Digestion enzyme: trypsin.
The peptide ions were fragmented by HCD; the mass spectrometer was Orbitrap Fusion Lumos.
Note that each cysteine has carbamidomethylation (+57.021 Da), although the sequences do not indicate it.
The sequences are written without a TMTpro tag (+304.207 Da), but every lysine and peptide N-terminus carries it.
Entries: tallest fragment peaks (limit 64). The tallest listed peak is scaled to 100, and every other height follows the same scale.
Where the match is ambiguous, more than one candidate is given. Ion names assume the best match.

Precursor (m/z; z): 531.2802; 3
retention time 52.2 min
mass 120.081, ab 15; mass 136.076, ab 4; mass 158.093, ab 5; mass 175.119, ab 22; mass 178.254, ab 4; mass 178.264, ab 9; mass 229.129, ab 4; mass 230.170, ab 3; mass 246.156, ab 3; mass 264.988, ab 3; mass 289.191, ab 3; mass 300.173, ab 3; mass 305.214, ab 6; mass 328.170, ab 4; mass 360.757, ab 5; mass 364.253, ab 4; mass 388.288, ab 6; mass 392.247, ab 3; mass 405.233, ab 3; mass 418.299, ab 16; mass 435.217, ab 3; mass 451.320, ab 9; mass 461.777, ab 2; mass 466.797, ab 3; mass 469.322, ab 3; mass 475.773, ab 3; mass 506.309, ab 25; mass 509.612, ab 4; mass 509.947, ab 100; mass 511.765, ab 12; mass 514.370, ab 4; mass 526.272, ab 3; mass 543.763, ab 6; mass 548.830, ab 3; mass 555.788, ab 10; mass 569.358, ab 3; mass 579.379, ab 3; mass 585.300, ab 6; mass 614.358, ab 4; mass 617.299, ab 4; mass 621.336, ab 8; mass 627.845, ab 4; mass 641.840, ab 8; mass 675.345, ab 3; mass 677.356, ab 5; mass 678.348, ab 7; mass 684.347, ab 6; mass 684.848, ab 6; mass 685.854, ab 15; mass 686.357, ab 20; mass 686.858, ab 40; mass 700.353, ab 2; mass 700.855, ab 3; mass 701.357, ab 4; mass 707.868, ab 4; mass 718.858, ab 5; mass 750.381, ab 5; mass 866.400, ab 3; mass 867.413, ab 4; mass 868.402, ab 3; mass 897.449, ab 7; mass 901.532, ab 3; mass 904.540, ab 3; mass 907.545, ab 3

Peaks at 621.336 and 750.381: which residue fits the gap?
A residue mass of 129.043, that of glutamate (E), matches the observed gap of 129.045.

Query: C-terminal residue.
R, that is, arginine.

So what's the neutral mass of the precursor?
1590.819 Da, which is the difference m/z − 1.00728 multiplied by 3.

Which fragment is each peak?
175.119 [y1], 246.156 [y2], 506.309 [y4], 621.336 [y5], 750.381 [y6], 897.449 [y7], 392.247 [b1], 543.763 [b6++], 617.299 [b7++], 158.093 [y1-NH3], 229.129 [y2-NH3], 700.353 [b9-H2O++], 364.253 [a1], 509.947 [precursor-CH4SO+++], 120.081 [imm(F)], 305.214 [whole tag], 700.855 [b9-H2O++ isotope], 701.357 [b9-H2O++ 2nd isotope]

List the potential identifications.
SM(+15.99)RFEDFLAR
Estimated confidence: almost certain
Runners-up: nothing close

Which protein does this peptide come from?
2-oxoglutarate dehydrogenase-like, mitochondrial (Ogdhl, E9Q7L0), residues 267 to 276.